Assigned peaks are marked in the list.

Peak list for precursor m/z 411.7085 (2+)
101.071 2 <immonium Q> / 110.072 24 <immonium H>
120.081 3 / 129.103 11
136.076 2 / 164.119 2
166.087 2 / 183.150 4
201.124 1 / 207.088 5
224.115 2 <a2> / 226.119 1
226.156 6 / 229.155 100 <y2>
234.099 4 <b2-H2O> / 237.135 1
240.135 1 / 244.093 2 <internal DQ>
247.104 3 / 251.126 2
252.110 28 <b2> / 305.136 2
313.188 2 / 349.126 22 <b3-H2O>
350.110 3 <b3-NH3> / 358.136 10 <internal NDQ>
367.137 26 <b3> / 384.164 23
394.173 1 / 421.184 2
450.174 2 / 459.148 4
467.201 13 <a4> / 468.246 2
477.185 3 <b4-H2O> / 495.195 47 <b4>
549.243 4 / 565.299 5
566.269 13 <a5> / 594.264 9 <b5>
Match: HNDQVPL
Est. probability: 95%
Mods: none | Elemental formula: C35H55N11O12 | Share of listed intensity explained: 77% | Precursor neutral mass: 821.402 Da

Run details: Source organism: Caenorhabditis elegans. Experimental condition: strain: syp-4::ha(ie29); gfp::cosa-1(meIs8); genotype: HA-tagged SYP-4, GFP-tagged COSA-1; material: meiotic nuclei from germline; time: young adult (48 hours after L1); medium: peptone-enriched nematode growth medium with E. coli OP50; treatment: bait: anti-HA antibody (SYP-4::HA); extract: anti-HA immunoprecipitation, in-gel digestion. The peptides come from proteins digested with chymotrypsin.